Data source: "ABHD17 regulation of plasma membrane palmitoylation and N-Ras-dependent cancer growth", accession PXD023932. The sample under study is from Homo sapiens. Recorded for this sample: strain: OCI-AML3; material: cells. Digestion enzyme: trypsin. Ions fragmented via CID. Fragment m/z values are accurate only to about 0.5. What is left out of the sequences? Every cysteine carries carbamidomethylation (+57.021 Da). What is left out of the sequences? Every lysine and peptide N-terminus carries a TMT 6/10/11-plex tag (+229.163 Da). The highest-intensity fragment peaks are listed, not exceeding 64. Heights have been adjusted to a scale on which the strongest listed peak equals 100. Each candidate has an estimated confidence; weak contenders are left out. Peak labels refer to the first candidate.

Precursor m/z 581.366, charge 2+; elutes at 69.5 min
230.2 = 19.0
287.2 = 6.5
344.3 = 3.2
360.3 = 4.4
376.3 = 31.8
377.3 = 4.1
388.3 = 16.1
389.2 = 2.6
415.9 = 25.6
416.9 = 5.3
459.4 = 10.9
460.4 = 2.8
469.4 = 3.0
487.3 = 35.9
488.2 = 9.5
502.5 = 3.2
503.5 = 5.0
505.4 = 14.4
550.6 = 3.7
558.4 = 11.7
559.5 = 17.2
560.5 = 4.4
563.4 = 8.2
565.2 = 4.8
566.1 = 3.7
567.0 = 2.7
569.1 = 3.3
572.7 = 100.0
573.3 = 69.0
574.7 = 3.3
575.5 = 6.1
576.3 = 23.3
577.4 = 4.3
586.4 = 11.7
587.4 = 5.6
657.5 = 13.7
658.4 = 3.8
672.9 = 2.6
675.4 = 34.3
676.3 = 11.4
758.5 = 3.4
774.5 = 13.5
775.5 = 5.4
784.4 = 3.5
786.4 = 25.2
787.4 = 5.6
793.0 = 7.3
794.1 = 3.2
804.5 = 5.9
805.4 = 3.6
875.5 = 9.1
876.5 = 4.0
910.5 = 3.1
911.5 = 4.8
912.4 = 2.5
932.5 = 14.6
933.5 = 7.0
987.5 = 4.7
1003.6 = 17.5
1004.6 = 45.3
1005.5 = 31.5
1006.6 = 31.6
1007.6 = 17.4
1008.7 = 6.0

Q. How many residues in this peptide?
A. 7 residues in total.

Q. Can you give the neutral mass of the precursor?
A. Take the m/z, subtract 1.00728, multiply what remains by 2, and you get 1160.717 Da.

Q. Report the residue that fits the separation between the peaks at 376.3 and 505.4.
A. Gap: 129.1 | Match: glutamate (E) | Residue mass: 129.0

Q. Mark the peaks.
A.
287.2	b1
360.3	a2
376.3	y1
377.3	y1 iso1
388.3	b2
389.2	b2 iso1
459.4	a3
469.4	b3-18
487.3	b3
488.2	b3 iso1
505.4	y2
558.4	a4 or y3-18
572.7	prec-18(2+)
573.3	prec-17(2+)
576.3	y3
577.4	y3 iso1
586.4	b4
587.4	b4 iso1
657.5	b5
675.4	y4
676.3	y4 iso1
758.5	a6
774.5	y5
775.5	y5 iso1
786.4	b6
787.4	b6 iso1
875.5	y6
876.5	y6 iso1

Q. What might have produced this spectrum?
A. GTVVAEK
Estimated confidence: near certain

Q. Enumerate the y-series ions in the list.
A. y1, y2, y3, y4, y5 and y6.

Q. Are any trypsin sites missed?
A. It has none.